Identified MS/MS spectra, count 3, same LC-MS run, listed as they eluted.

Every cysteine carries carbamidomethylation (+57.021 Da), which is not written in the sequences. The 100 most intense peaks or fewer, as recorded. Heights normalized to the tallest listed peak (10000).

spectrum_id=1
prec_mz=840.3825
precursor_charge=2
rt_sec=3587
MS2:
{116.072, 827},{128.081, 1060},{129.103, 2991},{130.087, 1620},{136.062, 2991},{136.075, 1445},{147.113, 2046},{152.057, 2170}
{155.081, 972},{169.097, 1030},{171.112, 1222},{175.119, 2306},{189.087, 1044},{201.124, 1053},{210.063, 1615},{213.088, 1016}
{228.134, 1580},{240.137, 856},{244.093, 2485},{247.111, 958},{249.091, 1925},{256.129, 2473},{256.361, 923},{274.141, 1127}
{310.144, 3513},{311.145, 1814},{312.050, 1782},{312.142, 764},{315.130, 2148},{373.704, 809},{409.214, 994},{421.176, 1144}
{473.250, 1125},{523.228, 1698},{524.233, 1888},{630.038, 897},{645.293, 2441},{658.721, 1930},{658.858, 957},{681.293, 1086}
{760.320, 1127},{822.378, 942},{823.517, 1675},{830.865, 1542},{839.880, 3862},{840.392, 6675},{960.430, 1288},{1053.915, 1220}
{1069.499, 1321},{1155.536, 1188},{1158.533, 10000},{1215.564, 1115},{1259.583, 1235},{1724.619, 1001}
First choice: SSVM[Oxidation]TPTSLDGDNSPR
Probability: 0.99
Next best: none
Fragment annotation: y11 1158.533 | b3-H2O 256.129 | y6 645.293 | y1 175.119 | y9 960.430 | y12 1259.583 | b4 421.176 | y7 760.320 | b3 274.141 | y4 473.250

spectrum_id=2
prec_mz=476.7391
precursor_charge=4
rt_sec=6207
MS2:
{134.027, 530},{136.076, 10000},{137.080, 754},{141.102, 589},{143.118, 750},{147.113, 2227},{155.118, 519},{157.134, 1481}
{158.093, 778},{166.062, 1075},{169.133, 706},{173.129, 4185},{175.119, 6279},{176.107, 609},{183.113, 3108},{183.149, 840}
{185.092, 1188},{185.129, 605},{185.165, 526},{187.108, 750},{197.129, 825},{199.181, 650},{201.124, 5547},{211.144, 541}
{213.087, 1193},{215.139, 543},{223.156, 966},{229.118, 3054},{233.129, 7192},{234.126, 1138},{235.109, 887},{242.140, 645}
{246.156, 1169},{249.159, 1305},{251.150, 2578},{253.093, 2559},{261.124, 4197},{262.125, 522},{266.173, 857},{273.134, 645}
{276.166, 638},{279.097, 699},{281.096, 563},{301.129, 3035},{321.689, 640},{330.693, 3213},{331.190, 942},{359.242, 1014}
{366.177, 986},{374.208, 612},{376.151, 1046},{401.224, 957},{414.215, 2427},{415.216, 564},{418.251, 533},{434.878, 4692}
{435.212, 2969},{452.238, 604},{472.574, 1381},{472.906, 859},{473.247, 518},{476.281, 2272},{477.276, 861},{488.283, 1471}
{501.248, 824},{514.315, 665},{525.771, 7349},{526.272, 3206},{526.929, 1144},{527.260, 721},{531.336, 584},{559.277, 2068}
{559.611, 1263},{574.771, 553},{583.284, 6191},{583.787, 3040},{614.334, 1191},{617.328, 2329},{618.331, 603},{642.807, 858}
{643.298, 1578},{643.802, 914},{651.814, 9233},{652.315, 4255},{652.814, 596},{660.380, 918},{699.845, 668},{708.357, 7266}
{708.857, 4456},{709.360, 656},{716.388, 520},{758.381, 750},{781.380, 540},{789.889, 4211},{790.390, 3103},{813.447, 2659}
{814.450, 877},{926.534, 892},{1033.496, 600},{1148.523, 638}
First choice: IDPYLHDFQDEISRR
Probability: 0.99
Next best: none
Fragment annotation: imm. Y 136.076 | y10++ 651.814 | y8++ 525.771 | y11++ 708.357 | int(PY-CO) 233.129 | y1 175.119 | y9++ 583.284 | a2 201.124 | y10+++ 434.878 | y11++ iso1 708.857 | y10++ iso1 652.315 | y12++ 789.889 | int(PY) 261.124 | y5++ 330.693 | y8++ iso1 526.272 | y12++ iso1 790.390 | b2 229.118 | y9++ iso1 583.787 | y10+++ iso1 435.212 | int(LH) 251.150 | int(HD) 253.093 | int(YLH) 414.215 | y13+++ 559.277 | y10-NH3++ 643.298 | y11+++ 472.574 | y13+++ iso1 559.611 | int(DP) 213.087 | int(DP-CO) 185.092 | y12+++ 526.929 | int(DPY) 376.151 | int(LHD) 366.177 | int(LH-CO) 223.156 | y3-NH3 401.224 | y5 660.380 | y10-NH3++ iso1 643.802 | y11+++ iso1 472.906 | y10-H2O++ 642.807 | y4++ 266.173 | y1-NH3 158.093 | imm. Y iso1 137.080 | y6-NH3 758.381 | y12+++ iso1 527.260 | y11-NH3++ 699.845 | y4-NH3 514.315 | y11++ iso2 709.360 | y5-H2O++ 321.689 | y9-NH3 1148.523 | int(PYL) 374.208 | y7++ 452.238 | y10++ iso2 652.814 | y4 531.336 | int(YLH) iso1 415.216 | y9-NH3++ 574.771 | y12-NH3++ 781.380 | y3 418.251 | int(PY) iso1 262.125

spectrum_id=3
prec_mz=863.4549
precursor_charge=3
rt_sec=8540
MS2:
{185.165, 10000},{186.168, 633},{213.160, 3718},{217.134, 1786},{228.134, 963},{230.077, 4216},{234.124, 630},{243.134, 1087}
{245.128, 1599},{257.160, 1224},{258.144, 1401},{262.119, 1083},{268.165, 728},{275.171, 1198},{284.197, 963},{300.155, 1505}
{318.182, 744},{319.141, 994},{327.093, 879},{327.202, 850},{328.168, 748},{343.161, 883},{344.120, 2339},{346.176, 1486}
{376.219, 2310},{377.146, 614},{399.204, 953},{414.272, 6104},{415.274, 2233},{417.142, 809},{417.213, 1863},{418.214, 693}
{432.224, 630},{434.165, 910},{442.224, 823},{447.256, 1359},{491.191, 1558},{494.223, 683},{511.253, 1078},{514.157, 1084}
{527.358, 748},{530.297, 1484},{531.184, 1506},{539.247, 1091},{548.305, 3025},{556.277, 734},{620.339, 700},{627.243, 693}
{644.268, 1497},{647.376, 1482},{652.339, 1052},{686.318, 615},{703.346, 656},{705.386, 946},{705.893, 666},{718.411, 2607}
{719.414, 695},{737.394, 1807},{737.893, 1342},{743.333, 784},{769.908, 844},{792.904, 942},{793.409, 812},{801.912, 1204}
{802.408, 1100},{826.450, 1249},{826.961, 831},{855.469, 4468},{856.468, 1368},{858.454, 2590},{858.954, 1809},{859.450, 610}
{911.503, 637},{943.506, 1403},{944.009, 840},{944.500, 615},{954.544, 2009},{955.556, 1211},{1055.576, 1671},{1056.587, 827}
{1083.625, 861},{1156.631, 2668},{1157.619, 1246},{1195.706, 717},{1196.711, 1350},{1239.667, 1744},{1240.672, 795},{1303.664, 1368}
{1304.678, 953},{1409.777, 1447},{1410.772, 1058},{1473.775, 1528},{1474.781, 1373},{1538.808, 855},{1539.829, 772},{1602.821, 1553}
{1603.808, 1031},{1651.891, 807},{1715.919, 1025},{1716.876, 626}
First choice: VINDNFGIIEGLM[Oxidation]TTVHAVTATQK
Probability: 0.99
Next best: none
Fragment annotation: a2 185.165 | y8 855.469 | int(ND) 230.077 | b2 213.160 | y5 548.305 | y11 1156.631 | y7 718.411 | y16++ 858.454 | int(NDN) 344.120 | y3 376.219 | y9 954.544 | y16++ iso1 858.954 | y14++ 737.394 | y12-CH4SO 1239.667 | y10 1055.576 | int(NDNF) 491.191 | y15 1602.821 | y14 1473.775 | int(IEG) 300.155 | y5-H2O 530.297 | y6 647.376 | y14-CH4SO 1409.777 | y18++ 943.506 | y2-NH3 258.144 | y14 iso1 1474.781 | y8 iso1 856.468 | y12 1303.664 | y4 447.256 | y14++ iso1 737.893 | y16-CH4SO++ 826.450 | y2-H2O 257.160 | y15++ 801.912 | y2 275.171 | y15++ iso1 802.408 | b5-NH3 539.247 | int(IE) 243.134 | int(NF) 262.119 | y14-CH4SO iso1 1410.772 | y12++ 652.339 | y16 1715.919 | int(NFG) 319.141 | int(GII) 284.197 | int(IN) 228.134 | y12 iso1 1304.678 | y15-H2O++ 792.904 | int(DNFG) 434.165 | int(IND) 343.161 | b3 327.202 | y15-CH4SO++ 769.908 | y18++ iso1 944.009 | y10 iso1 1056.587 | b4 442.224 | y15-H2O++ iso1 793.409 | y12-CH4SO iso1 1240.672 | b7-NH3 743.333 | int(FGI) 318.182 | b5 556.277 | y12-CH4SO++ 620.339 | y7 iso1 719.414 | b6 703.346 | y18-CH4SO++ 911.503 | a2 iso1 186.168 | int(NF-CO) 234.124 | int(NFGI) 432.224 | b6-NH3 686.318 | int(DNF) 377.146 | y16++ iso2 859.450

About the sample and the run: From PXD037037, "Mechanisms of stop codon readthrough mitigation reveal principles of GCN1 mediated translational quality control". The study covers Caenorhabditis elegans and Homo sapiens. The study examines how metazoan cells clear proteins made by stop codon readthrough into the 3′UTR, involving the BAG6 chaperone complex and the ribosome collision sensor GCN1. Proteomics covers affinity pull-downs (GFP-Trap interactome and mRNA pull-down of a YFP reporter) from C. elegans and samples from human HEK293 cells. Proteins were subjected to digestion with trypsin. Fragmentation by HCD; spectra measured on Q Exactive HF.